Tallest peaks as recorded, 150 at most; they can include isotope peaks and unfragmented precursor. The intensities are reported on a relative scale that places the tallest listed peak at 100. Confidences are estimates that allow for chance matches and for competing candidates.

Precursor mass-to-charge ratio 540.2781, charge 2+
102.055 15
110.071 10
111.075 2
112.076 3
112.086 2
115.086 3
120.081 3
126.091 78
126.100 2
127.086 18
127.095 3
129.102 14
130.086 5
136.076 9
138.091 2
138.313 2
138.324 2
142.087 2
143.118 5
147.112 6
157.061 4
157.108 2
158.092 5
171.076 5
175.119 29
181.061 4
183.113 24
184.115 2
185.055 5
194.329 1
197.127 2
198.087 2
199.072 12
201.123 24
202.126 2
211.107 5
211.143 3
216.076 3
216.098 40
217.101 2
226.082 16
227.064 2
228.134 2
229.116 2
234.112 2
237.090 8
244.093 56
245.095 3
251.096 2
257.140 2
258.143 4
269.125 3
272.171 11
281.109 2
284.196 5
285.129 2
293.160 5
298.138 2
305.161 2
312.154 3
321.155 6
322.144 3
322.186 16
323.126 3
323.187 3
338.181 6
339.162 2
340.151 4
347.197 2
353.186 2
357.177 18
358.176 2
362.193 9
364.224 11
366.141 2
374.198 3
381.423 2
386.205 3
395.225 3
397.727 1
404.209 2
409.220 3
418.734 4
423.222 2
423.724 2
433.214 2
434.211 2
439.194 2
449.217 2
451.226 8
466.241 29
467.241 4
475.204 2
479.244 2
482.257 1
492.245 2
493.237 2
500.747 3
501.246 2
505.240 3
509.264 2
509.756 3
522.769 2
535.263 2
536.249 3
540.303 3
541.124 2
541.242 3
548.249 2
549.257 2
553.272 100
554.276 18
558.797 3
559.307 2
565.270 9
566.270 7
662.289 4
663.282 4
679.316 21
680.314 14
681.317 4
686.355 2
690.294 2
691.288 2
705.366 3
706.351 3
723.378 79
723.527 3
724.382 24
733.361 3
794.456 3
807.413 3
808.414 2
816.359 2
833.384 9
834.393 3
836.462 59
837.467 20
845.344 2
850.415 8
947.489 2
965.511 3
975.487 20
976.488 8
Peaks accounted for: y1 +R at 175.119; y2 +Y at 338.181; y3 +A at 409.220; y4 +G at 466.241; y5 +S at 553.272; y6 +K(ac) at 723.378; y6++ at 362.193; y7 +L at 836.462; y7++ at 418.734; y8 +E at 965.511; b2 +NE at 244.093; b3 +L at 357.177; y1-H2O at 157.108; y1-NH3 at 158.092; y2-NH3 at 321.155; y4-NH3 at 449.217; y5-H2O at 535.263; y5-NH3 at 536.249; y6-H2O at 705.366; y6-NH3 at 706.351; y6-H2O++ at 353.186; y8-H2O at 947.489; b2-H2O at 226.082; b2-NH3 at 227.064; b3-NH3 at 340.151; a2 at 216.098; int(K(ac)S) at 258.143; int(LK(ac)) at 284.196; int(K(ac)SGA) at 386.205; imm. E at 102.055; imm. R-NH3 at 112.086; imm. K(ac)-NH3 at 126.091; imm. Y at 136.076; imm. K(ac) at 143.118; imm. K(ac)-NH3 isotope at 127.095; a2 isotope at 217.101; b2 isotope at 245.095; y4 isotope at 467.241; y5 isotope at 554.276; y6 isotope at 724.382; y7 isotope at 837.467
Match: NELK(ac)SGAYR
Match confidence: 99%
Mods: acetylation on K4
Calculated mass: 1078.5407 Da
Mass error: +0.9 ppm
Matched intensity: 60%
Bonds covered: 8 of 8
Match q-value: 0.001
Protein match: Co-chaperone DjlA N-terminal domain-containing protein (SCO7481, Q93JB5)
Protein's organism: Streptomyces coelicolor
Residues whose order the peaks leave open: none

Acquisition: Sample organism: Streptomyces coelicolor. Experimental condition: strain: M145; material: mycelium cells; medium: TSB with 50 mM glucose; time: log phase, 2 days. The proteins had been digested by trypsin. Fragmentation by HCD; spectra measured on Q Exactive HF-X.